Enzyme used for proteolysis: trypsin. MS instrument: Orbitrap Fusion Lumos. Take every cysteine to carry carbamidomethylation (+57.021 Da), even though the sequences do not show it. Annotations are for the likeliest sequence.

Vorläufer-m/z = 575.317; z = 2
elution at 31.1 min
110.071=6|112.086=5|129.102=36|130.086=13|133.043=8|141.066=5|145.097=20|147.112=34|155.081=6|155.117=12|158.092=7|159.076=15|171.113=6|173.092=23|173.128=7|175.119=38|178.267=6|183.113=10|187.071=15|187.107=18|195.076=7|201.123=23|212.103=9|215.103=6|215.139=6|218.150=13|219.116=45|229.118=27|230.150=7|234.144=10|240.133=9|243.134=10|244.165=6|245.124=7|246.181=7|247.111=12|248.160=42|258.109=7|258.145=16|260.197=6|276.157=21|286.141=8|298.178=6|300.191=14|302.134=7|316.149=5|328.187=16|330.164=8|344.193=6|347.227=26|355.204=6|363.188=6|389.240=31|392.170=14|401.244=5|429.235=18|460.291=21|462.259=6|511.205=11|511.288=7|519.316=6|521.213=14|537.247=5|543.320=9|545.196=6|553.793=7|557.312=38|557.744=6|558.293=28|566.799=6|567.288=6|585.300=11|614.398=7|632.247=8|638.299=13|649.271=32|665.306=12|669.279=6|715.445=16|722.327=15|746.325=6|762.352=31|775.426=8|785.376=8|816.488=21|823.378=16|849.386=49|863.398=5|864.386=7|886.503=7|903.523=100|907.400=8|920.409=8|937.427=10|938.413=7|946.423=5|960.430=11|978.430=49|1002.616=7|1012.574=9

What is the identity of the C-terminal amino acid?
Lysine, written K.

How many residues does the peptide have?
It contains 10 residues.

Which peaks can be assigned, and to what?
y8 at 903.523; a2 at 219.116; y2 at 248.160; y1-H2O at 129.102; y1 at 147.112; y7 at 816.488; y6 at 715.445; y3-NH3 at 328.187; y1-NH3 at 130.086; b2 at 247.111; b2-CH4SO at 183.113; precursor-CH4SO^2+ at 543.320; y8-NH3 at 886.503; y5 at 614.398; y2-H2O at 230.150; precursor-NH3^2+ at 566.799; Imm-R-NH3 at 112.086

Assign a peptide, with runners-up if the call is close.
M(+15.99)VSTTIRPTK
Certainty: 98%
Likely also present: TAESLQEGCR [z=2] - b2 at 173.092; y1 at 175.119; b3 at 302.134; y3 at 392.170; y4 at 521.213; y5 at 649.271; y6 at 762.352; y7 at 849.386; y8 at 978.430